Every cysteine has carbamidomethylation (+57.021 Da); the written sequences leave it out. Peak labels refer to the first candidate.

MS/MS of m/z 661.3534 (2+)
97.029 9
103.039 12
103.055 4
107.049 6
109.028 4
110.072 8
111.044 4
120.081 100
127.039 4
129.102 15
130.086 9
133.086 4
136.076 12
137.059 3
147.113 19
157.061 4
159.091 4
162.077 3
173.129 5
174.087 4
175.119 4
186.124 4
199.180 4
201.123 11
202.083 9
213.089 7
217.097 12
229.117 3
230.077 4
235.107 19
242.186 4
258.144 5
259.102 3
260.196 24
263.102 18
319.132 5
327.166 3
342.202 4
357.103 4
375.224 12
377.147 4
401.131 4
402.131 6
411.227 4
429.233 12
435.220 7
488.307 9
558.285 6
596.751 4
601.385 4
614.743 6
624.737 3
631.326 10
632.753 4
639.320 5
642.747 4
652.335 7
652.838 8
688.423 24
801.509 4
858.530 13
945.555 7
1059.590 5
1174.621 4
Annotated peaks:
  147.113 y1
  260.196 y2
  375.224 y3
  488.307 y4
  601.385 y5
  688.423 y6
  801.509 y7
  858.530 y8
  945.555 y9
  1059.590 y10
  1174.621 y11
  263.102 b2
  377.147 b3
  129.102 y1-18
  130.086 y1-17
  242.186 y2-18
  235.107 a2
  652.838 precursor-17^2
  173.129 IS-28 internal
  174.087 NS-28 internal
  201.123 IS internal
  202.083 NS internal
  229.117 LD internal
  230.077 DN internal
  258.144 SGI internal
  259.102 NSG internal
  342.202 LLD internal
  429.233 SLLD internal
  120.081 F immonium
Peptide candidates: {"FDNSGISLLDIK": "secure"}
Theoretical neutral mass: 1320.6925 Da
Explained intensity: 65%
Bonds covered: 11 of 11
Protein's organism: Plasmodium falciparum

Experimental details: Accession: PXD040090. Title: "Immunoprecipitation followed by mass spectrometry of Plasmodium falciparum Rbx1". The origin of the sample is Plasmodium falciparum 3D7. Recorded for this sample: treatment: Myc-Trap immunoprecipitation; extract: anti-Myc immunoprecipitate eluate. Proteins were digested with trypsin. Instrument: Q Exactive HF; fragmentation: HCD.